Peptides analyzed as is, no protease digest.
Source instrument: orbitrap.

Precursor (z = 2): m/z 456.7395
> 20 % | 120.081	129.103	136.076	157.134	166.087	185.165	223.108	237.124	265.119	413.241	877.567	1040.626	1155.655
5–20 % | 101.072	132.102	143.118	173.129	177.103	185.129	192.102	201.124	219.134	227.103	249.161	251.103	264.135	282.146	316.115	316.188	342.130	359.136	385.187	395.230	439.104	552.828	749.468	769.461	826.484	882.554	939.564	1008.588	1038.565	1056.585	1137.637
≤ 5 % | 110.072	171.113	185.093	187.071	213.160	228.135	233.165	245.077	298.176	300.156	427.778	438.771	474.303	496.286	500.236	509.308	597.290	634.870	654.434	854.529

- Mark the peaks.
  y1 (132.10), a2 (157.13), b2 (185.13), y2-H2O (201.12), y2 (219.13), y3-H2O (298.18), y3 (316.19), y4-H2O (395.23), y4 (413.24), b5 (500.24), b6 (597.29)

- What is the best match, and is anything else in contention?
  1. ALADEPPSL, 98%

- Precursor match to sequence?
  Theoretical m/z = 456.7373, thus error = +4.9 ppm.

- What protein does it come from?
  Chondroitin sulfate proteoglycan 4 (CSPG4, Q6UVK1), residues 1294 to 1302.